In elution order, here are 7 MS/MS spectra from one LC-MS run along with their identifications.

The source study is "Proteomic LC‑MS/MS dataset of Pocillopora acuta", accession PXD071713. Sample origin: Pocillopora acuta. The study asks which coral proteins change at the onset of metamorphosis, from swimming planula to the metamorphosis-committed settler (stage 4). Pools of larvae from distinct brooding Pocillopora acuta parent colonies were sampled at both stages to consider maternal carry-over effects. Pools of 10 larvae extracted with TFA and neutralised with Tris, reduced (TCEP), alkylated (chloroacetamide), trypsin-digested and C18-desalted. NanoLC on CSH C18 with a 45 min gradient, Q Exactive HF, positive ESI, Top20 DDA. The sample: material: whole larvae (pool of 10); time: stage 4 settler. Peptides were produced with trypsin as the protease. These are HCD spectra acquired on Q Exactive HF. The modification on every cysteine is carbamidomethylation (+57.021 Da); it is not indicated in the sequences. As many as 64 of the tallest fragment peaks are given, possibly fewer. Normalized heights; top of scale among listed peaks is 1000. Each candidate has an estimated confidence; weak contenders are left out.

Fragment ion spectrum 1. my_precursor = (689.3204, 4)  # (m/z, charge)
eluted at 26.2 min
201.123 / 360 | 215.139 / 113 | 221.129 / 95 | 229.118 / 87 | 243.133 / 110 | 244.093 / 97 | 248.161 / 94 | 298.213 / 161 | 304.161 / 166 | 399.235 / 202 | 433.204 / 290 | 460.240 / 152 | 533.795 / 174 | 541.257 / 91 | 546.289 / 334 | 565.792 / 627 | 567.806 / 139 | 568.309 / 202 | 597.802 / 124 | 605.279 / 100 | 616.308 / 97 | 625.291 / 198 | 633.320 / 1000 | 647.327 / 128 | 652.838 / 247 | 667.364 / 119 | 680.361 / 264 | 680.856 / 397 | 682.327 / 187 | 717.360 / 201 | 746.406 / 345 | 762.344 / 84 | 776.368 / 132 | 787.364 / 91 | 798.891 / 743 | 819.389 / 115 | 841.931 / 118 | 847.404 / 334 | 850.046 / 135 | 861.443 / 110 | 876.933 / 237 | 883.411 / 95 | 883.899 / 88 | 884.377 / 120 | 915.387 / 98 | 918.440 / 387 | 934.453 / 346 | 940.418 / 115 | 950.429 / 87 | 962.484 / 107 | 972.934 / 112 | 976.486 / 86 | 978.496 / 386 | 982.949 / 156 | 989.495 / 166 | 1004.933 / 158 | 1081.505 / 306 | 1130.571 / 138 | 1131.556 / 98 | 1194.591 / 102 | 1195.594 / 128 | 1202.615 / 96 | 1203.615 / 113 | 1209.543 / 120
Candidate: YDEM[Oxidation]KDHM[Oxidation]KEIALEGGELSIEER
Confidence in the match: fairly confident, 90%
Theoretical neutral mass: 2753.2524 Da
Matched intensity: 23%
Bond coverage: 8 of 22
Peak labels:
201.123 / 360 "?" | 215.139 / 113 "?" | 221.129 / 95 "?" | 229.118 / 87 "?" | 243.133 / 110 "?" | 244.093 / 97 "internal EGG" | 248.161 / 94 "?" | 298.213 / 161 "internal IAL" | 304.161 / 166 "y2" | 399.235 / 202 "?" | 433.204 / 290 "y3" | 460.240 / 152 "?" | 533.795 / 174 "?" | 541.257 / 91 "?" | 546.289 / 334 "y4" | 565.792 / 627 "?" | 567.806 / 139 "?" | 568.309 / 202 "?" | 597.802 / 124 "?" | 605.279 / 100 "?" | 616.308 / 97 "y11++" | 625.291 / 198 "?" | 633.320 / 1000 "y5" | 647.327 / 128 "?" | 652.838 / 247 "?" | 667.364 / 119 "?" | 680.361 / 264 "?" | 680.856 / 397 "?" | 682.327 / 187 "?" | 717.360 / 201 "?" | 746.406 / 345 "y6" | 762.344 / 84 "?" | 776.368 / 132 "?" | 787.364 / 91 "?" | 798.891 / 743 "?" | 819.389 / 115 "?" | 841.931 / 118 "?" | 847.404 / 334 "?" | 850.046 / 135 "?" | 861.443 / 110 "?" | 876.933 / 237 "?" | 883.411 / 95 "?" | 883.899 / 88 "?" | 884.377 / 120 "?" | 915.387 / 98 "?" | 918.440 / 387 "?" | 934.453 / 346 "?" | 940.418 / 115 "b16++" | 950.429 / 87 "?" | 962.484 / 107 "?" | 972.934 / 112 "?" | 976.486 / 86 "?" | 978.496 / 386 "?" | 982.949 / 156 "?" | 989.495 / 166 "y9" | 1004.933 / 158 "b17++" | 1081.505 / 306 "?" | 1130.571 / 138 "?" | 1131.556 / 98 "?" | 1194.591 / 102 "?" | 1195.594 / 128 "?" | 1202.615 / 96 "?" | 1203.615 / 113 "?" | 1209.543 / 120 "?"

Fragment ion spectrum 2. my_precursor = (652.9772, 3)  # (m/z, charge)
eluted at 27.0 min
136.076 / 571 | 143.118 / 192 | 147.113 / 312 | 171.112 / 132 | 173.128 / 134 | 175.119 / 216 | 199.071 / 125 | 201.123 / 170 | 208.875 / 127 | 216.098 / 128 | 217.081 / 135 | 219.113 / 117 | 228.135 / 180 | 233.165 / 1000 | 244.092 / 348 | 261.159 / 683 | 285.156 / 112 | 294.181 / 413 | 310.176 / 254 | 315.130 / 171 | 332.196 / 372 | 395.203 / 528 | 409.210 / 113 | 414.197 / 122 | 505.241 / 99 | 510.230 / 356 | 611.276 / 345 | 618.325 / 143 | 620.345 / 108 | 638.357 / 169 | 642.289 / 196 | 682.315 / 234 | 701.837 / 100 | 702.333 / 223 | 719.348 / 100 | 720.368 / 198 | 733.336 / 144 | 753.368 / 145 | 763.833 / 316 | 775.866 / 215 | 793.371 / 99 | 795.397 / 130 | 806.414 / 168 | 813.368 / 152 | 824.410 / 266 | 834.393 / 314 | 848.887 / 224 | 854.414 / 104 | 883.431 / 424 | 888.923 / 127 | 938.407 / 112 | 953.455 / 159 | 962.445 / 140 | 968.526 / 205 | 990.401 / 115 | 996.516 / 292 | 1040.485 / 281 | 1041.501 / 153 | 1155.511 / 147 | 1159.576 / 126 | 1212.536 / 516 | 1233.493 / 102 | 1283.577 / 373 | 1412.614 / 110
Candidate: LFAVNEAGDSEADTKDFK
Confidence in the match: confident, 99%
Theoretical neutral mass: 1955.9113 Da
Matched intensity: 51%
Bond coverage: 14 of 17
Peak labels:
136.076 / 571 "?" | 143.118 / 192 "internal AV-CO" | 147.113 / 312 "y1" | 171.112 / 132 "internal AV" | 173.128 / 134 "?" | 175.119 / 216 "?" | 199.071 / 125 "internal SE-H2O" | 201.123 / 170 "?" | 208.875 / 127 "?" | 216.098 / 128 "internal NE-CO" | 217.081 / 135 "internal SE" | 219.113 / 117 "internal FA" | 228.135 / 180 "?" | 233.165 / 1000 "a2" | 244.092 / 348 "internal NE" | 261.159 / 683 "b2" | 285.156 / 112 "internal AVN" | 294.181 / 413 "y2" | 310.176 / 254 "?" | 315.130 / 171 "internal NEA" | 332.196 / 372 "b3" | 395.203 / 528 "?" | 409.210 / 113 "y3" | 414.197 / 122 "internal AVNE" | 505.241 / 99 "?" | 510.230 / 356 "?" | 611.276 / 345 "?" | 618.325 / 143 "?" | 620.345 / 108 "y5-H2O" | 638.357 / 169 "y5" | 642.289 / 196 "y12++" | 682.315 / 234 "?" | 701.837 / 100 "?" | 702.333 / 223 "?" | 719.348 / 100 "?" | 720.368 / 198 "?" | 733.336 / 144 "?" | 753.368 / 145 "?" | 763.833 / 316 "y14++" | 775.866 / 215 "?" | 793.371 / 99 "?" | 795.397 / 130 "?" | 806.414 / 168 "?" | 813.368 / 152 "y15++" | 824.410 / 266 "y7" | 834.393 / 314 "?" | 848.887 / 224 "y16++" | 854.414 / 104 "?" | 883.431 / 424 "?" | 888.923 / 127 "?" | 938.407 / 112 "?" | 953.455 / 159 "y8" | 962.445 / 140 "?" | 968.526 / 205 "?" | 990.401 / 115 "?" | 996.516 / 292 "?" | 1040.485 / 281 "y9" | 1041.501 / 153 "?" | 1155.511 / 147 "y10" | 1159.576 / 126 "?" | 1212.536 / 516 "y11" | 1233.493 / 102 "?" | 1283.577 / 373 "y12" | 1412.614 / 110 "y13"
Probably co-isolated: LSEEEIAQHHEVFVGSEATDYGR (4+, m/z 651.55): y1 175.119, b2 201.123, y3 395.203, y4 510.230, y5 611.276, y6 682.315

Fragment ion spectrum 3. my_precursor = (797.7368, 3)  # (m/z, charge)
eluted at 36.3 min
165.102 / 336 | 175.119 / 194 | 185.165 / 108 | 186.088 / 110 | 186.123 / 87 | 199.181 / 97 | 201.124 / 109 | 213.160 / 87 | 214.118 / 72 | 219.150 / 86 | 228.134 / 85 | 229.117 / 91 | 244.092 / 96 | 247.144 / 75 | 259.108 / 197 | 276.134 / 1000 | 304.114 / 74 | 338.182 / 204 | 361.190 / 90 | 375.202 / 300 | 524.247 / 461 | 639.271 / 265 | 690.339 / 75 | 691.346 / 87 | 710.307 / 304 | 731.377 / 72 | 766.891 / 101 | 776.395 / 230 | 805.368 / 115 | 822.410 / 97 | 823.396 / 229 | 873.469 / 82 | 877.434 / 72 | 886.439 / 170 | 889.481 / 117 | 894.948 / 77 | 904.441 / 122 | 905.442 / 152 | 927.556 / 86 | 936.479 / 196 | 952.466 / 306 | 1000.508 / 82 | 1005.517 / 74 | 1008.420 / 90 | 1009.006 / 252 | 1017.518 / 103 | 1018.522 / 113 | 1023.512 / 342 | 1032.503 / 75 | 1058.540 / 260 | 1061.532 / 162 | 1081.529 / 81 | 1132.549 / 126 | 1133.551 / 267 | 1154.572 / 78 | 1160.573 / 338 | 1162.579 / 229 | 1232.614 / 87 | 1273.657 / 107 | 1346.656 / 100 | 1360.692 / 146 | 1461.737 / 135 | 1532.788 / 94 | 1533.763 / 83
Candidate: FQVIDQQATSLHSLIADGEYR
Confidence in the match: confident, 99%
Theoretical neutral mass: 2390.1866 Da
Matched intensity: 63%
Bond coverage: 18 of 20
Peak labels:
165.102 / 336 "?" | 175.119 / 194 "y1" | 185.165 / 108 "internal VI-CO" | 186.088 / 110 "?" | 186.123 / 87 "?" | 199.181 / 97 "?" | 201.124 / 109 "internal SL" | 213.160 / 87 "internal VI" | 214.118 / 72 "?" | 219.150 / 86 "?" | 228.134 / 85 "internal QV" | 229.117 / 91 "internal ID" | 244.092 / 96 "internal DQ" | 247.144 / 75 "?" | 259.108 / 197 "b2-NH3" | 276.134 / 1000 "b2" | 304.114 / 74 "?" | 338.182 / 204 "y2" | 361.190 / 90 "?" | 375.202 / 300 "b3" | 524.247 / 461 "y4" | 639.271 / 265 "y5" | 690.339 / 75 "?" | 691.346 / 87 "?" | 710.307 / 304 "y6" | 731.377 / 72 "b6" | 766.891 / 101 "y14++" | 776.395 / 230 "b14-NH3++" | 805.368 / 115 "?" | 822.410 / 97 "y15-NH3++" | 823.396 / 229 "y7" | 873.469 / 82 "?" | 877.434 / 72 "?" | 886.439 / 170 "y16-NH3++" | 889.481 / 117 "?" | 894.948 / 77 "y16++" | 904.441 / 122 "?" | 905.442 / 152 "?" | 927.556 / 86 "?" | 936.479 / 196 "y8" | 952.466 / 306 "y17++" | 1000.508 / 82 "?" | 1005.517 / 74 "?" | 1008.420 / 90 "?" | 1009.006 / 252 "y18++" | 1017.518 / 103 "?" | 1018.522 / 113 "?" | 1023.512 / 342 "y9" | 1032.503 / 75 "?" | 1058.540 / 260 "y19++" | 1061.532 / 162 "?" | 1081.529 / 81 "?" | 1132.549 / 126 "?" | 1133.551 / 267 "?" | 1154.572 / 78 "?" | 1160.573 / 338 "y10" | 1162.579 / 229 "?" | 1232.614 / 87 "?" | 1273.657 / 107 "y11" | 1346.656 / 100 "?" | 1360.692 / 146 "y12" | 1461.737 / 135 "y13" | 1532.788 / 94 "?" | 1533.763 / 83 "?"

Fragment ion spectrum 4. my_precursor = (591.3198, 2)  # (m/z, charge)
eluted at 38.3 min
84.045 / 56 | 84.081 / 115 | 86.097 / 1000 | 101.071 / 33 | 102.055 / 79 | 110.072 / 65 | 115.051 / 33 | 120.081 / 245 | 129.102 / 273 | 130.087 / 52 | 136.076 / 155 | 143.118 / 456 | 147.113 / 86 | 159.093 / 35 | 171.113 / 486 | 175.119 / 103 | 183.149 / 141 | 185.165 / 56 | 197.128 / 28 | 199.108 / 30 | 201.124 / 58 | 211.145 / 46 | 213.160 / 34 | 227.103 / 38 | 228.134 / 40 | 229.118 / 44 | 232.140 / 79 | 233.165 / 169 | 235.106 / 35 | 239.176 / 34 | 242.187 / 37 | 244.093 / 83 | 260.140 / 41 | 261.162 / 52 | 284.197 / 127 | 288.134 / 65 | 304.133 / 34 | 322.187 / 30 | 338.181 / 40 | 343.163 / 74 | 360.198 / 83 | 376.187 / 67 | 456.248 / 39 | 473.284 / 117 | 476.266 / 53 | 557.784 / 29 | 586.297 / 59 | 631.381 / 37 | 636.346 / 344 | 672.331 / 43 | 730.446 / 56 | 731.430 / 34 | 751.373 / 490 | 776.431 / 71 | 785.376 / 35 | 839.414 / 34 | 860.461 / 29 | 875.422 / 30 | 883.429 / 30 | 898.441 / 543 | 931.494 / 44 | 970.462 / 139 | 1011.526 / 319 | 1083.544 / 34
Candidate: AVLFDYLQGR
Confidence in the match: confident, 99%
Theoretical neutral mass: 1180.6241 Da
Matched intensity: 67%
Bond coverage: 8 of 9
Peak labels:
84.045 / 56 "immonium Q-NH3" | 84.081 / 115 "?" | 86.097 / 1000 "immonium L/I" | 101.071 / 33 "immonium Q" | 102.055 / 79 "?" | 110.072 / 65 "?" | 115.051 / 33 "?" | 120.081 / 245 "immonium F" | 129.102 / 273 "?" | 130.087 / 52 "?" | 136.076 / 155 "immonium Y" | 143.118 / 456 "a2" | 147.113 / 86 "?" | 159.093 / 35 "?" | 171.113 / 486 "b2" | 175.119 / 103 "y1" | 183.149 / 141 "?" | 185.165 / 56 "internal VL-CO" | 197.128 / 28 "?" | 199.108 / 30 "?" | 201.124 / 58 "?" | 211.145 / 46 "?" | 213.160 / 34 "internal VL" | 227.103 / 38 "?" | 228.134 / 40 "?" | 229.118 / 44 "?" | 232.140 / 79 "y2" | 233.165 / 169 "internal LF-CO" | 235.106 / 35 "?" | 239.176 / 34 "?" | 242.187 / 37 "?" | 244.093 / 83 "?" | 260.140 / 41 "?" | 261.162 / 52 "internal LF" | 284.197 / 127 "b3" | 288.134 / 65 "?" | 304.133 / 34 "?" | 322.187 / 30 "?" | 338.181 / 40 "?" | 343.163 / 74 "?" | 360.198 / 83 "y3" | 376.187 / 67 "y6++" | 456.248 / 39 "?" | 473.284 / 117 "y4" | 476.266 / 53 "?" | 557.784 / 29 "?" | 586.297 / 59 "?" | 631.381 / 37 "?" | 636.346 / 344 "y5" | 672.331 / 43 "?" | 730.446 / 56 "?" | 731.430 / 34 "?" | 751.373 / 490 "y6" | 776.431 / 71 "?" | 785.376 / 35 "?" | 839.414 / 34 "?" | 860.461 / 29 "?" | 875.422 / 30 "?" | 883.429 / 30 "?" | 898.441 / 543 "y7" | 931.494 / 44 "?" | 970.462 / 139 "?" | 1011.526 / 319 "y8" | 1083.544 / 34 "?"

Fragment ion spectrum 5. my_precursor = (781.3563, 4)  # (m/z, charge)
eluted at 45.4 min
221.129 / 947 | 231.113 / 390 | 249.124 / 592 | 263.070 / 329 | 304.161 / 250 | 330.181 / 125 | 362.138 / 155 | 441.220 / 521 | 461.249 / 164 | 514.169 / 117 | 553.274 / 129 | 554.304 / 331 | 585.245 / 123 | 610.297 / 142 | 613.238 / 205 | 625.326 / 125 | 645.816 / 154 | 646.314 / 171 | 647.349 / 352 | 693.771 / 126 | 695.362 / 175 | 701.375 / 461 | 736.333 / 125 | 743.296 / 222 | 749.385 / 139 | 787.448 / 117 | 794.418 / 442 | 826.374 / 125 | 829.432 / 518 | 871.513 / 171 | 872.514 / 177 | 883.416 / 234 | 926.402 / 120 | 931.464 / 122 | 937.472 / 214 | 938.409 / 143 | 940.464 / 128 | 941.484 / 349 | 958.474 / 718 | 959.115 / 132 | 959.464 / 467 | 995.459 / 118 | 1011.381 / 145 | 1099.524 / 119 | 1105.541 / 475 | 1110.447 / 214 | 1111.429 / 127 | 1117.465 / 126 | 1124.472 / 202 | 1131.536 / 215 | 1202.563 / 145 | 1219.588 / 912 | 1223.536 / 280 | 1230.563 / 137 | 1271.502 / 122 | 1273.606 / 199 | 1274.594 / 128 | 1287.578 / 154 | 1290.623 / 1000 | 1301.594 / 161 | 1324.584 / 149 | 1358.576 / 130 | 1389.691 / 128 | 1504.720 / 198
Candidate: FTVDCTHPVEDGIM[Oxidation]DVANFEQFLHER
Confidence in the match: confident, 99%
Theoretical neutral mass: 3121.3910 Da
Matched intensity: 61%
Bond coverage: 15 of 25
Peak labels:
221.129 / 947 "a2" | 231.113 / 390 "b2-H2O" | 249.124 / 592 "b2" | 263.070 / 329 "internal M[Oxidation]D" | 304.161 / 250 "y2" | 330.181 / 125 "b3-H2O" | 362.138 / 155 "internal M[Oxidation]DV" | 441.220 / 521 "y3" | 461.249 / 164 "?" | 514.169 / 117 "internal DCTH" | 553.274 / 129 "y8++" | 554.304 / 331 "y4" | 585.245 / 123 "?" | 610.297 / 142 "y9++" | 613.238 / 205 "?" | 625.326 / 125 "?" | 645.816 / 154 "y10++" | 646.314 / 171 "y10++ M+1" | 647.349 / 352 "?" | 693.771 / 126 "?" | 695.362 / 175 "?" | 701.375 / 461 "y5" | 736.333 / 125 "b13++" | 743.296 / 222 "?" | 749.385 / 139 "?" | 787.448 / 117 "?" | 794.418 / 442 "?" | 826.374 / 125 "y13++" | 829.432 / 518 "y6" | 871.513 / 171 "?" | 872.514 / 177 "?" | 883.416 / 234 "?" | 926.402 / 120 "?" | 931.464 / 122 "?" | 937.472 / 214 "?" | 938.409 / 143 "?" | 940.464 / 128 "y7-H2O" | 941.484 / 349 "?" | 958.474 / 718 "y7" | 959.115 / 132 "?" | 959.464 / 467 "?" | 995.459 / 118 "?" | 1011.381 / 145 "?" | 1099.524 / 119 "y19-CH4SO++" | 1105.541 / 475 "y8" | 1110.447 / 214 "?" | 1111.429 / 127 "?" | 1117.465 / 126 "?" | 1124.472 / 202 "?" | 1131.536 / 215 "y19++" | 1202.563 / 145 "y9-NH3" | 1219.588 / 912 "y9" | 1223.536 / 280 "?" | 1230.563 / 137 "?" | 1271.502 / 122 "?" | 1273.606 / 199 "y10-NH3" | 1274.594 / 128 "?" | 1287.578 / 154 "?" | 1290.623 / 1000 "y10" | 1301.594 / 161 "?" | 1324.584 / 149 "?" | 1358.576 / 130 "b12" | 1389.691 / 128 "y11" | 1504.720 / 198 "y12"

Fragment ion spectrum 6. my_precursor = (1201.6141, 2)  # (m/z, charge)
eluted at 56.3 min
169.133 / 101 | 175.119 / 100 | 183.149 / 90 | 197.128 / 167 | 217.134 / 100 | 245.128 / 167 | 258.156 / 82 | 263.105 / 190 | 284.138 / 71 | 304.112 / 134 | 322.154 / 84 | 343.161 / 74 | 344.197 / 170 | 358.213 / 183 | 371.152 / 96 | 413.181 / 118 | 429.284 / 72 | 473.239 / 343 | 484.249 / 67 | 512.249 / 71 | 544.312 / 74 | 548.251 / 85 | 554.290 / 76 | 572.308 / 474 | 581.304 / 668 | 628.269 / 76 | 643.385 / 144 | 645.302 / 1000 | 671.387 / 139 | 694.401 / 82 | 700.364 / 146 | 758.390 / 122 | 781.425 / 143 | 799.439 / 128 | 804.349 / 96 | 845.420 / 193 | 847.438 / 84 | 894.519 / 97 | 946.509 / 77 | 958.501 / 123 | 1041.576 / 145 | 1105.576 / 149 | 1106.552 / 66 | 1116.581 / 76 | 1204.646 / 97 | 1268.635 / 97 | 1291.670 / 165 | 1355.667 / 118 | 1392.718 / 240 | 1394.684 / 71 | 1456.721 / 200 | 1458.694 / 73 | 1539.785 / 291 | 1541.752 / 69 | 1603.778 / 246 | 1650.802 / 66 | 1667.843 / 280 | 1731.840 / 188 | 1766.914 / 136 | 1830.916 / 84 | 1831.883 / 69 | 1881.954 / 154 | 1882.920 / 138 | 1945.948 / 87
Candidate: VPFLDVQFTSYFLSLPPEM[Oxidation]R
Confidence in the match: confident, 99%
Theoretical neutral mass: 2401.2028 Da
Matched intensity: 81%
Bond coverage: 17 of 19
Peak labels:
169.133 / 101 "a2" | 175.119 / 100 "y1" | 183.149 / 90 "?" | 197.128 / 167 "b2" | 217.134 / 100 "internal PF-CO" | 245.128 / 167 "internal PF" | 258.156 / 82 "y2-CH4SO" | 263.105 / 190 "?" | 284.138 / 71 "?" | 304.112 / 134 "?" | 322.154 / 84 "y2" | 343.161 / 74 "internal DVQ" | 344.197 / 170 "b3" | 358.213 / 183 "internal PFL" | 371.152 / 96 "?" | 413.181 / 118 "?" | 429.284 / 72 "?" | 473.239 / 343 "internal PFLD" | 484.249 / 67 "y4-CH4SO" | 512.249 / 71 "?" | 544.312 / 74 "a5" | 548.251 / 85 "y4" | 554.290 / 76 "b5-H2O" | 572.308 / 474 "b5" | 581.304 / 668 "y5-CH4SO" | 628.269 / 76 "y5-NH3" | 643.385 / 144 "a6" | 645.302 / 1000 "y5" | 671.387 / 139 "b6" | 694.401 / 82 "?" | 700.364 / 146 "internal PFLDVQ" | 758.390 / 122 "y6" | 781.425 / 143 "b7-H2O" | 799.439 / 128 "b7" | 804.349 / 96 "?" | 845.420 / 193 "y7" | 847.438 / 84 "?" | 894.519 / 97 "?" | 946.509 / 77 "b8" | 958.501 / 123 "y8" | 1041.576 / 145 "y9-CH4SO" | 1105.576 / 149 "y9" | 1106.552 / 66 "?" | 1116.581 / 76 "b10-H2O" | 1204.646 / 97 "y10-CH4SO" | 1268.635 / 97 "y10" | 1291.670 / 165 "y11-CH4SO" | 1355.667 / 118 "y11" | 1392.718 / 240 "y12-CH4SO" | 1394.684 / 71 "?" | 1456.721 / 200 "y12" | 1458.694 / 73 "?" | 1539.785 / 291 "b13-H2O" | 1541.752 / 69 "?" | 1603.778 / 246 "y13" | 1650.802 / 66 "?" | 1667.843 / 280 "y14-CH4SO" | 1731.840 / 188 "y14" | 1766.914 / 136 "y15-CH4SO" | 1830.916 / 84 "y15" | 1831.883 / 69 "?" | 1881.954 / 154 "?" | 1882.920 / 138 "?" | 1945.948 / 87 "y16"

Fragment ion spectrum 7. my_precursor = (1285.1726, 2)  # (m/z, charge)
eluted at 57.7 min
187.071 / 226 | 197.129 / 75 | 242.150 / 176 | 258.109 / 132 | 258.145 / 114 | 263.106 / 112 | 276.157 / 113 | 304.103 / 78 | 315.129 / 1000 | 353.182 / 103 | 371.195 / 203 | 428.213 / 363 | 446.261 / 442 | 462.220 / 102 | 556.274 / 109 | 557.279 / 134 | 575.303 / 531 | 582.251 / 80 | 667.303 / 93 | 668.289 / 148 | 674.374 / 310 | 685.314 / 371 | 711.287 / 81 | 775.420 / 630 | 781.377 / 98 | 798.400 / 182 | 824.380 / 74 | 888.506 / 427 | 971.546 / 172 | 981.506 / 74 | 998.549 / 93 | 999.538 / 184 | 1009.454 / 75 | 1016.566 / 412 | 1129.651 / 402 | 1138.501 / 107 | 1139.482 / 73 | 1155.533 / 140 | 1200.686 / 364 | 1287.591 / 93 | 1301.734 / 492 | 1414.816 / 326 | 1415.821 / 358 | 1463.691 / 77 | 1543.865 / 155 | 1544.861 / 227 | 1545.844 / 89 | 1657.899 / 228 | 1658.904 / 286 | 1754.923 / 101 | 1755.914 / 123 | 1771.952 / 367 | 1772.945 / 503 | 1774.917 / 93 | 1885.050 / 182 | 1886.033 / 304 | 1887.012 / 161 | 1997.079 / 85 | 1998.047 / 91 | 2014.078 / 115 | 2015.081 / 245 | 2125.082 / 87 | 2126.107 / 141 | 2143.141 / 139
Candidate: DAQIQELNNELTALQLTVEGLEK
Confidence in the match: confident, 99%
Theoretical neutral mass: 2568.3283 Da
Matched intensity: 83%
Bond coverage: 19 of 22
Peak labels:
187.071 / 226 "b2" | 197.129 / 75 "?" | 242.150 / 176 "internal QI" | 258.109 / 132 "internal QE" | 258.145 / 114 "y2-H2O" | 263.106 / 112 "?" | 276.157 / 113 "y2" | 304.103 / 78 "?" | 315.129 / 1000 "b3" | 353.182 / 103 "internal IQE-H2O" | 371.195 / 203 "internal IQE" | 428.213 / 363 "b4" | 446.261 / 442 "y4" | 462.220 / 102 "?" | 556.274 / 109 "b5" | 557.279 / 134 "?" | 575.303 / 531 "y5" | 582.251 / 80 "?" | 667.303 / 93 "b6-H2O" | 668.289 / 148 "b6-NH3" | 674.374 / 310 "y6" | 685.314 / 371 "b6" | 711.287 / 81 "?" | 775.420 / 630 "y7" | 781.377 / 98 "b7-NH3" | 798.400 / 182 "b7" | 824.380 / 74 "?" | 888.506 / 427 "y8" | 971.546 / 172 "?" | 981.506 / 74 "?" | 998.549 / 93 "y9-H2O" | 999.538 / 184 "y9-NH3" | 1009.454 / 75 "b9-NH3" | 1016.566 / 412 "y9" | 1129.651 / 402 "y10" | 1138.501 / 107 "b10-NH3" | 1139.482 / 73 "?" | 1155.533 / 140 "b10" | 1200.686 / 364 "y11" | 1287.591 / 93 "?" | 1301.734 / 492 "y12" | 1414.816 / 326 "y13" | 1415.821 / 358 "y13 M+1" | 1463.691 / 77 "?" | 1543.865 / 155 "y14" | 1544.861 / 227 "y14 M+1" | 1545.844 / 89 "?" | 1657.899 / 228 "y15" | 1658.904 / 286 "y15 M+1" | 1754.923 / 101 "y16-NH3" | 1755.914 / 123 "y16-NH3 M+1" | 1771.952 / 367 "y16" | 1772.945 / 503 "y16 M+1" | 1774.917 / 93 "?" | 1885.050 / 182 "y17" | 1886.033 / 304 "?" | 1887.012 / 161 "?" | 1997.079 / 85 "?" | 1998.047 / 91 "?" | 2014.078 / 115 "y18" | 2015.081 / 245 "y18 M+1" | 2125.082 / 87 "y19-NH3" | 2126.107 / 141 "?" | 2143.141 / 139 "?"